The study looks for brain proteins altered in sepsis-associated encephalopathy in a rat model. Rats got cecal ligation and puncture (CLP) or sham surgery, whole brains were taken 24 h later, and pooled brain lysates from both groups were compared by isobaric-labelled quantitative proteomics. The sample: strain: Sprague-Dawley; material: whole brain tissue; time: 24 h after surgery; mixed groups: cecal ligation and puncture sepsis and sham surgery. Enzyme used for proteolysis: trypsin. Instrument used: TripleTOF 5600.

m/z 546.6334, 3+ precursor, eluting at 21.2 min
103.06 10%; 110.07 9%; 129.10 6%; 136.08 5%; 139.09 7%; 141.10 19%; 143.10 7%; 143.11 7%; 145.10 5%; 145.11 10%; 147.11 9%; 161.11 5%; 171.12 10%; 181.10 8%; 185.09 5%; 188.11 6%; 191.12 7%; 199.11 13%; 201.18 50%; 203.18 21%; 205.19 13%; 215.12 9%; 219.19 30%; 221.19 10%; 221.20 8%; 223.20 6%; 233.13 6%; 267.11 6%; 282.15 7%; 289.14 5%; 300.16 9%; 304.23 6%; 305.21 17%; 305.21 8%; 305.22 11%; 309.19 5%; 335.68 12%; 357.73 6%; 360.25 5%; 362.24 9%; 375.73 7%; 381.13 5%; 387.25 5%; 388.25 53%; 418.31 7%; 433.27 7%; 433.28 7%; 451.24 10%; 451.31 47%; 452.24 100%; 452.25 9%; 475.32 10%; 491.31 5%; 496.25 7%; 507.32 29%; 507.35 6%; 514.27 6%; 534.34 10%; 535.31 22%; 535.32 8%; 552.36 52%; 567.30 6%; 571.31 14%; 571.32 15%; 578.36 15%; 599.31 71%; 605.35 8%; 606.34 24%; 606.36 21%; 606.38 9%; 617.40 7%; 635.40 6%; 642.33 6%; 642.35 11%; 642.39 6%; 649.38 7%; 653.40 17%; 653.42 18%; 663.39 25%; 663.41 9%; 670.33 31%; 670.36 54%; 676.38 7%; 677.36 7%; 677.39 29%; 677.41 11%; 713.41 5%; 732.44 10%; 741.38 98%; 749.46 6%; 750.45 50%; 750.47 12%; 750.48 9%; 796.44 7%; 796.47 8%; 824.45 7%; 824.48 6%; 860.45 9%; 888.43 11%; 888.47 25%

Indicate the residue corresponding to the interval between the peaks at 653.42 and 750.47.
Peak-to-peak difference 97.05; matches proline (P), residue mass 97.05.

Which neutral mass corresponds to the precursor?
Neutral mass = 3 × (m/z − 1.00728) = 1636.878 Da.

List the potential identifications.
[iTRAQ8plex]-M[Oxidation]FAAFPTTK[iTRAQ8plex] - 0.99

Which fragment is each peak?
451.31 y1; 552.36 y2; 653.42 y3; 750.47 y4; 452.25 b1; 599.31 b2; 670.36 b3; 741.38 b4; 888.47 b5; 635.40 y3-H2O; 732.44 y4-H2O; 535.32 b2-CH4SO; 606.36 b3-CH4SO; 571.32 a2; 642.35 a3; 300.16 internal PTT; 305.21 tag ion

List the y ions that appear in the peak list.
y1, y2, y3 and y4.